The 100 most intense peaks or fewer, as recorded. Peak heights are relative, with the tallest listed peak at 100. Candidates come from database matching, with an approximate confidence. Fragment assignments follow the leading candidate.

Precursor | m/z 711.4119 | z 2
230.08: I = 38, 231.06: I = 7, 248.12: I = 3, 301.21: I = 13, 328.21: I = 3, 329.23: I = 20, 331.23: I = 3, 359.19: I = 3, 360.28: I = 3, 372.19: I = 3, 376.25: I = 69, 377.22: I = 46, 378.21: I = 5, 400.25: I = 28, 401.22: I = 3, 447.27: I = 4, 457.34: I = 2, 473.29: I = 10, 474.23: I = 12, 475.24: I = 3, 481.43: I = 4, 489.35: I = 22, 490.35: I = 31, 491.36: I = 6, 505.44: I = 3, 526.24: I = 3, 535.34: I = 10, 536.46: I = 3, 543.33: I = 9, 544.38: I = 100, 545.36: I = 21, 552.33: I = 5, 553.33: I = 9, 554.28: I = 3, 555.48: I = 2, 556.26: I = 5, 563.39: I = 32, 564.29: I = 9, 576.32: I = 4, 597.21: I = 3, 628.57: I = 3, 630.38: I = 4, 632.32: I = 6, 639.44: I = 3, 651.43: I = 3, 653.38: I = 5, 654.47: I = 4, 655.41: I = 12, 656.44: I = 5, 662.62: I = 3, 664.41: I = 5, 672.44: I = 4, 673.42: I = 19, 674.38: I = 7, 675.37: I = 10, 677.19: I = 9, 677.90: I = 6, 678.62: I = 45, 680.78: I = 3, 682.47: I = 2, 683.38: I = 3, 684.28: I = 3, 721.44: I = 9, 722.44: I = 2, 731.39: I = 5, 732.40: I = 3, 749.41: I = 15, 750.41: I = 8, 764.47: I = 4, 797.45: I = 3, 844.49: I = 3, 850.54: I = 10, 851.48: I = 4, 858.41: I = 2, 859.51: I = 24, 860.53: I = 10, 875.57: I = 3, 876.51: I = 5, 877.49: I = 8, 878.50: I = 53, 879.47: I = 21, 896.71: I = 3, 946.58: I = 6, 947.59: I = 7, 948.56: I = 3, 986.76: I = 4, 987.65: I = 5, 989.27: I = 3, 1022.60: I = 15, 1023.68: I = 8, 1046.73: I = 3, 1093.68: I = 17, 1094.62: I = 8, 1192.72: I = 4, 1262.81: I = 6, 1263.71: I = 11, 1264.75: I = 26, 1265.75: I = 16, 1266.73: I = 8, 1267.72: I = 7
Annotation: y3 544.38 | y1 376.25 | b5 878.50 | b3 563.39 | b2 400.25 | y5 859.51 | b5 isotope 879.47 | b1 329.23 | y4 673.42 | y7 1093.68 | b4 749.41 | y6 1022.60 | a1 301.21 | y4-H2O 655.41 | y5 isotope 860.53 | a3 535.34 | b3 isotope 564.29 | a4 721.44 | b4 isotope 750.41 | y7 isotope 1094.62 | y6 isotope 1023.68 | y4 isotope 674.38 | b4-H2O 731.39 | y2 447.27 | b2 isotope 401.22 | b4-H2O isotope 732.40
Possible identities:
1. [+229.1629]-VAYWEPAK[+229.1629] 99%
PTMs: a TMT 6/10/11-plex tag on the N-terminus and a TMT 6/10/11-plex tag on K8
Formula: C63[13C]8H106N12[15N]2O16
Calculated monoisotopic mass: 1420.8120 Da
Share of listed intensity explained: 48%
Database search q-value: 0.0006
Species: Pelagomonas calceolata
Residues the ladder does not order: none

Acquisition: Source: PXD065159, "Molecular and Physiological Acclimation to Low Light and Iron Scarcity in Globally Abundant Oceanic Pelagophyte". Sample organism: Pelagomonas calceolata. Cell pellets lysed, proteins reduced, alkylated, trypsin digested, C18 desalted, TMT10plex labelled with pooled reference channels, five sets fractionated by high-pH C18 and analysed on an LTQ Orbitrap Velos. Recorded for this sample: strain: CCMP1756; material: cells; medium: Aquil synthetic seawater; mixed conditions: iron replete, deplete and resupply at high and low light, day and night, plus pooled reference; fraction: 4. Protease used: trypsin. Acquisition: CID on LTQ Orbitrap Velos. Fragments were measured at unit resolution, so match them within 0.5 m/z.